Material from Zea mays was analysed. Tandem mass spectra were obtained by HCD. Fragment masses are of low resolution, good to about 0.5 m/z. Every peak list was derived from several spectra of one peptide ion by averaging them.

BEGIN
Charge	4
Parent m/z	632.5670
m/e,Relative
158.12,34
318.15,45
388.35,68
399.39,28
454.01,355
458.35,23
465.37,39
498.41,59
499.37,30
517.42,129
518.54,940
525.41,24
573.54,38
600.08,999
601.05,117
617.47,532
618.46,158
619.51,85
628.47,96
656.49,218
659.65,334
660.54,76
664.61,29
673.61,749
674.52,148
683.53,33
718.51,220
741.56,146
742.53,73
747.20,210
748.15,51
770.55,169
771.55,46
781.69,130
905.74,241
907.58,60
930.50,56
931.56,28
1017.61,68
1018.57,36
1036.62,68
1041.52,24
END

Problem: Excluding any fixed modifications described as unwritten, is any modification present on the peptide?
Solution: Modifications to report: none.

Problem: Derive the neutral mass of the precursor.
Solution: 2526.239 Da = 4 × (m/z − 1.00728).

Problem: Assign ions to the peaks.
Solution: y1-NH3+ = 158.12, b8++ = 454.01, b9++ or y9++ = 518.54, b5-H2O+ = 525.41, b10++ = 600.08, y5+ = 617.47, y5+ 13C = 618.46, b6+ = 656.49, b11-H2O++ = 664.61, b11++ = 673.61, y6+ = 718.51, a7+ or b19-H2O+++ = 741.56, b12++ or y12++ = 747.20, b13-H2O++ = 781.69, b15++ = 905.74, y8-H2O+ = 930.50, y17++ = 1036.62

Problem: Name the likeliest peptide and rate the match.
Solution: REAVSIIHEYFFSDDTTEVIR, firm

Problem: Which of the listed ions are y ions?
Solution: y5, y6 and y17.